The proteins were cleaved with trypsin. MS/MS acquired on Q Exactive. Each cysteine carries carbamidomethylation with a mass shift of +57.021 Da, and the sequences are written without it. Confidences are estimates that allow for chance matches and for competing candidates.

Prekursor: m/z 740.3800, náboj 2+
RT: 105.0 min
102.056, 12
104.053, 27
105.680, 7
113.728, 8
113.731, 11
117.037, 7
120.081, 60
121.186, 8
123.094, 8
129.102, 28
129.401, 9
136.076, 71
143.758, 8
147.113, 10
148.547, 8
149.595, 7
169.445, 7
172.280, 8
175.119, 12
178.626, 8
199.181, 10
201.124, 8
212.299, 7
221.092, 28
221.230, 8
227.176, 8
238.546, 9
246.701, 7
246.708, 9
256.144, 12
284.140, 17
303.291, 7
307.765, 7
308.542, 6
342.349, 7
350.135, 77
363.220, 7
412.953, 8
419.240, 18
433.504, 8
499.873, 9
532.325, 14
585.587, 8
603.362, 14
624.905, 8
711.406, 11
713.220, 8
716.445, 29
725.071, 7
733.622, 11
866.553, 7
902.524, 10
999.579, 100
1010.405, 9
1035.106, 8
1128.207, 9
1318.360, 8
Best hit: YGEMPWLALPFR
Certainty: 99%
Elemental formula: C72H102N16O16S
Calculated monoisotopic mass: 1478.7380 Da
Precursor mass error: +5.0 ppm
Explained intensity: 58%
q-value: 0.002
Precursor neutral mass: 1478.745 Da
Specificity: one end was not made by the enzyme
Peak annotations: 102.056 (imm(E)), 104.053 (imm(M)), 120.081 (imm(F)), 136.076 (imm(Y)), 175.119 (y1), 221.092 (b2), 256.144 (int. PW-CO), 284.140 (int. PW), 350.135 (b3), 419.240 (y3), 532.325 (y4), 603.362 (y5), 716.445 (y6), 902.524 (y7), 999.579 (y8)